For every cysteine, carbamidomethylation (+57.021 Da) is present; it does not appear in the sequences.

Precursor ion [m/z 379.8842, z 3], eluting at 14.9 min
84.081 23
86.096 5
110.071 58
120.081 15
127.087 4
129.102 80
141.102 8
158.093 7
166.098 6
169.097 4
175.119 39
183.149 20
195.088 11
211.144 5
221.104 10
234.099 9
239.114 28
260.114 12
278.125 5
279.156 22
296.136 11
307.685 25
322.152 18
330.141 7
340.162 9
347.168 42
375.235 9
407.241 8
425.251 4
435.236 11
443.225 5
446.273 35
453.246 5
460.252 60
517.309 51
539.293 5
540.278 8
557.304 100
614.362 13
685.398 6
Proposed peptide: HTTLKPLGDR
Estimated confidence: confident
Mods: none
Elemental formula: C49H84N16O15
Calculated mass: 1136.6302 Da
Share of listed intensity explained: 62%
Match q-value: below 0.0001
Protein match: 20 kDa chaperonin, chloroplastic (KIW84_040675, A0A9D4X7V9)
Observed mass: 1136.631 Da
Ion assignments: 84.081 = imm. K-NH3; 86.096 = imm. L/I; 110.071 = imm. H; 158.093 = y1-NH3; 175.119 = y1; 183.149 = internal PL-CO; 211.144 = internal PL; 221.104 = b2-H2O; 239.114 = b2; 279.156 = y5 2+; 322.152 = b3-H2O; 330.141 = y3-NH3; 340.162 = b3; 347.168 = y3; 425.251 = a4; 435.236 = b4-H2O; 443.225 = y4-NH3; 453.246 = b4; 460.252 = y4; 539.293 = y5-H2O; 540.278 = y5-NH3; 557.304 = y5; 685.398 = y6
Probable second peptide in the scan: SGPAASLR (2+, m/z 379.71): 375.235 = y3; 446.273 = y4; 517.309 = y5; 614.362 = y6

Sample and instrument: Biological source: Lathyrus oleraceus. Peptides were generated by digestion with trypsin. MS instrument: Orbitrap Eclipse.